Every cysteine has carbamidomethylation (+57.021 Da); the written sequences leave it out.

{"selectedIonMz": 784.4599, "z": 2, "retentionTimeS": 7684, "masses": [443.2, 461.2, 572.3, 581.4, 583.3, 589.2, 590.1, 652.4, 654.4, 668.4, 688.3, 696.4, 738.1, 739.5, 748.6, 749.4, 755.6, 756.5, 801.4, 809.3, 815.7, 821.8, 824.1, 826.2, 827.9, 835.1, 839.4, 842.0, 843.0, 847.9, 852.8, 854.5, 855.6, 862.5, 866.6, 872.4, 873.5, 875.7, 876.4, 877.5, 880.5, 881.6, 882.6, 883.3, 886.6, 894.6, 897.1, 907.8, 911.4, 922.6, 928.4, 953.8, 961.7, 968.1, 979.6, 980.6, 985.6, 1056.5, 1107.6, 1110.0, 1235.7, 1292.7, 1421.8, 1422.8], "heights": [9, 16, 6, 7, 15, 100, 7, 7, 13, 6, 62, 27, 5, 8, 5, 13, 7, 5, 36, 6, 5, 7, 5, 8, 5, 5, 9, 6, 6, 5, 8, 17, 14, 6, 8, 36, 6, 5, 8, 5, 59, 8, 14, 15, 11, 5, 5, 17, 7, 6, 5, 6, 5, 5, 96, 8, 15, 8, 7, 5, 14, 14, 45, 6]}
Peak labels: y4+ (461.2), y5+ +K (589.2), y6+ +V (688.3), y7+ +I (801.4), y8+ +A (872.4), y9+ +L (985.6), y10+ +A (1056.5), b6+ (583.3), b7+ +L (696.4), b9+ +AI (880.5), b10+ +V (979.6), b11+ +K (1107.6), b12+ +Q (1235.7), b13+ +G (1292.7), b14+ +E (1421.8), y4-H2O+ (443.2), y5-NH3+ (572.3), b8-H2O+ (749.4), b9-H2O+ (862.5), a7+ (668.4), a8+ (739.5), y5+ isotope (590.1), y8+ isotope (873.5), b9+ isotope (881.6), b10+ isotope (980.6), b14+ isotope (1422.8)
Leading candidate: DLAVLALAIVKQGEQ, 99%
Modifications: none
Elemental formula: C70H122N18O22
Theoretical neutral mass: 1566.8981 Da
Precursor mass error: +4.6 ppm
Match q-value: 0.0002
Measured neutral mass: 1566.905 Da
Order not shown by the fragments: D1-L5

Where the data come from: The sample was sourced from Schizosaccharomyces pombe OY26. The sample: strain: oy26; material: whole cell lysate; extract: in-gel digest with AspN. The peptides come from proteins digested with Asp-N. The measurements used LTQ Orbitrap Elite as the mass spectrometer and CID for fragmentation. Low-resolution MS/MS; allow 0.5 m/z on fragment masses.